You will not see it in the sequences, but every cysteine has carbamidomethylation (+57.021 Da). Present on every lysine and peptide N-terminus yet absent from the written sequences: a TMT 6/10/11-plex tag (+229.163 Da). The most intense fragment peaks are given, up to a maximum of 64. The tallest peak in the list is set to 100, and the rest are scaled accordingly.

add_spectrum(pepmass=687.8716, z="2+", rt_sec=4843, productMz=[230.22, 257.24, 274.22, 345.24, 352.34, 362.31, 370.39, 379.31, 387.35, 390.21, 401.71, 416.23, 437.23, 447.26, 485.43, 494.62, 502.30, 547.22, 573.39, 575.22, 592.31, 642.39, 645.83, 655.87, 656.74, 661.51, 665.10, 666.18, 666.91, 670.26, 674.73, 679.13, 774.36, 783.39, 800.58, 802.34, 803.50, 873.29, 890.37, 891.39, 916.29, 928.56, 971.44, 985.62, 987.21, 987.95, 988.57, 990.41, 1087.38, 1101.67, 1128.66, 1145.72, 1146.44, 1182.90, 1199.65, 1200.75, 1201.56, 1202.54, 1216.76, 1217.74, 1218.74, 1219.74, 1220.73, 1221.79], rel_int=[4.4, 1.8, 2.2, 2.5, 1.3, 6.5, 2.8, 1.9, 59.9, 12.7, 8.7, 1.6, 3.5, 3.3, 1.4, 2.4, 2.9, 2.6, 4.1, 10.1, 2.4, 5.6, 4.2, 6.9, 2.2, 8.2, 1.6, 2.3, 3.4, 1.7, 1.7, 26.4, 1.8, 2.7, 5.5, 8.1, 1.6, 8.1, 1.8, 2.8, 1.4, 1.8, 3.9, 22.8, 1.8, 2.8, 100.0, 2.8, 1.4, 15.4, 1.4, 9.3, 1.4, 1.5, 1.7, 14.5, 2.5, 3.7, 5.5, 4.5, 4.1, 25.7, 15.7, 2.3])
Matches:
1. CGQNLADIVR 99%
Mods: only the fixed ones
Calculated monoisotopic mass: 1373.7288 Da
Precursor mass error: -0.1 ppm
Bond coverage: 8 of 9
Organism: Paratrimastix pyriformis
Order taken from the database: N4-L5
Peak identities: 988.57: b7; 387.35: y3; 679.13: p-H2O++; 985.62: y9; 1101.67: b8; 1200.75: b9; 390.21: b1; 575.22: b3; 661.51: a4; 873.29: b6; 802.34: b5; 362.31: a1; 800.58: y7; 573.39: y5; 971.44: b7-NH3; 447.26: b2; 502.30: y4; 370.39: y3-NH3; 783.39: y7-NH3; 547.22: a3; 1201.56: b9 13C; 274.22: y2; 803.50: b5 13C

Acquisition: Origin (species): Paratrimastix pyriformis. The sample: material: cells; tmt channels: differential centrifugation subcellular fractions (LOPIT). The sample was digested using trypsin. Recorded with CID fragmentation (instrument: Orbitrap Fusion). Fragment m/z values are accurate only to about 0.5.